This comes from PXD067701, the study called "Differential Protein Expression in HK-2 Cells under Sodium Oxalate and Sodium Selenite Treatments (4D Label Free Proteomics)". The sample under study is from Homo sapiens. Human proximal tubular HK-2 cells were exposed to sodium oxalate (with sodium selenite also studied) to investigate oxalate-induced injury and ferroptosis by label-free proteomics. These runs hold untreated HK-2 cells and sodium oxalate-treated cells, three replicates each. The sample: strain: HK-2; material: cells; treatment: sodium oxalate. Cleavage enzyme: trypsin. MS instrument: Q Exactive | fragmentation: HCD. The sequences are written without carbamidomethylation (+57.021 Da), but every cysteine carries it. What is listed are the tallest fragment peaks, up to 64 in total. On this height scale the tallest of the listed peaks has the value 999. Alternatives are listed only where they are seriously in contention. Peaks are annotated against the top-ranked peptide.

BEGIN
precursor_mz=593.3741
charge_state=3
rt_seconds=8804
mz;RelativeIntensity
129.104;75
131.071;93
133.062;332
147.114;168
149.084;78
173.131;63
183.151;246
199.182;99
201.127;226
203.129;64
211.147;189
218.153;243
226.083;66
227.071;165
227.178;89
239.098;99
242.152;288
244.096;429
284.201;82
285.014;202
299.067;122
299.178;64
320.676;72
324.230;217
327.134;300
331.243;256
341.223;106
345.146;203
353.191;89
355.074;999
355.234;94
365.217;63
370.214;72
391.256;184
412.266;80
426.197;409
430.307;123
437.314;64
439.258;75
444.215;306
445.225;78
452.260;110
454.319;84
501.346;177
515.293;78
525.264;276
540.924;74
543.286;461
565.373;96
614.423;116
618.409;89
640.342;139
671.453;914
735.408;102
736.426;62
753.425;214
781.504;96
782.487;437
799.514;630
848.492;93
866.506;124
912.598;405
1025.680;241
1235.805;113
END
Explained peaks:
mz,ion
147.114,y_1
218.153,y_2
331.243,y_3
430.307,y_4
501.346,y_5
614.423,y_6
671.453,y_7
799.514,y_8
912.598,y_9
1025.680,y_10
1235.805,y_12
618.409,y_12++
244.096,b_2
345.146,b_3
444.215,b_4
543.286,b_5
640.342,b_6
753.425,b_7
866.506,b_8
129.104,y_1-H2O
201.127,y_2-NH3
782.487,y_8-NH3
226.083,b_2-H2O
227.071,b_2-NH3
327.134,b_3-H2O
426.197,b_4-H2O
525.264,b_5-H2O
735.408,b_7-H2O
848.492,b_8-H2O
183.151,int PI-CO
199.182,int IL-CO
211.147,int PI
227.178,int IL
242.152,int LQ
284.201,int LAV
324.230,int PIL
341.223,int GLAV
370.214,int QGLA
Leading candidate: DQTVVPILLQGLAVLAK - very strong
Monoisotopic mass: 1777.0713 Da
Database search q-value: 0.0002
Source protein: Protein dpy-30 homolog (DPY30, Q9C005)
Residues: 58-74
Precursor neutral mass: 1777.100 Da